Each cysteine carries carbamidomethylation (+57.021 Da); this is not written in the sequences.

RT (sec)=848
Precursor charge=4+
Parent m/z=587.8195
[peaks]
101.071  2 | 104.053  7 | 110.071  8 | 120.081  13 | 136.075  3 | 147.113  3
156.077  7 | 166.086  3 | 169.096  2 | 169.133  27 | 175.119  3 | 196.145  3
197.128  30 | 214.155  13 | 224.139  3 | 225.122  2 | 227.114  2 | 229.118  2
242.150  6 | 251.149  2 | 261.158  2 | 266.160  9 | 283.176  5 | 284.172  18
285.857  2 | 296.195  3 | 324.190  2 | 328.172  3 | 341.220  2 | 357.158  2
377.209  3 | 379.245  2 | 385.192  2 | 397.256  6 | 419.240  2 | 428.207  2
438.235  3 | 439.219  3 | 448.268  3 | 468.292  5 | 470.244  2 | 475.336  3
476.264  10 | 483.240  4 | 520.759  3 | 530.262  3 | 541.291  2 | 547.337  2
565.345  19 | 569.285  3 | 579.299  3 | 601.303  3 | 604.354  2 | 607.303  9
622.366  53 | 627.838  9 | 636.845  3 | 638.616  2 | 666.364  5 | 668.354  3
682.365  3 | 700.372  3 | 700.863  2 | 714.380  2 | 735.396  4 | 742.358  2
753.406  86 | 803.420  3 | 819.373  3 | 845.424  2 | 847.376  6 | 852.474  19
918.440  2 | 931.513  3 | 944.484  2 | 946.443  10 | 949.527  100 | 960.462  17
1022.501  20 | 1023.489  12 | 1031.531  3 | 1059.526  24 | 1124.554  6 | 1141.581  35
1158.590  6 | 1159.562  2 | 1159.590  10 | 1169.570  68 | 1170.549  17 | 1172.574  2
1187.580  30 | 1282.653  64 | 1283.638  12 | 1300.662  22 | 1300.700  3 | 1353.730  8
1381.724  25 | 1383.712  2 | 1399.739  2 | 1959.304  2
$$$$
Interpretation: QLVDYIHNGFLVPVMGPALHK
Confidence: high, 99%
Error: -0.9 ppm | Bond coverage: 14 of 20 | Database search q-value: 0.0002
Ions assigned:
y1 147.11
y2 284.17
y3 397.26
y4 468.29
y5 565.35
y5++ 283.18
y6 622.37
y7 753.41
y7++ 377.21
y8 852.47
y9 949.53
b2 242.15
b3 341.22
b9++ 520.76
b10 1187.58
b11 1300.66
b12 1399.74
b12++ 700.37
y2-H2O 266.16
y3-H2O 379.25
b2-H2O 224.14
b2-NH3 225.12
b3-NH3 324.19
b4-H2O 438.24
b4-NH3 439.22
b5-H2O 601.30
b6-H2O 714.38
b8-H2O++ 483.24
b9-H2O 1022.50
b9-NH3 1023.49
b10-H2O 1169.57
b10-NH3 1170.55
b11-H2O 1282.65
b11-NH3 1283.64
b12-H2O 1381.72
a1 101.07
a2 214.16
a10 1159.59
PA internal 169.10
VP-CO internal 169.13
VP internal 197.13
IH internal 251.15
FL internal 261.16
VPV internal 296.20
MGPA internal 357.16
PVMG internal 385.19
PALH internal 419.24
M immonium 104.05
H immonium 110.07
F immonium 120.08
Y immonium 136.08

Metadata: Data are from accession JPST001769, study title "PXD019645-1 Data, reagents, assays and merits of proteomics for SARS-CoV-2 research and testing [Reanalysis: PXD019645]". Protein cleavage by trypsin. Note that the instrument was Orbitrap Fusion Lumos.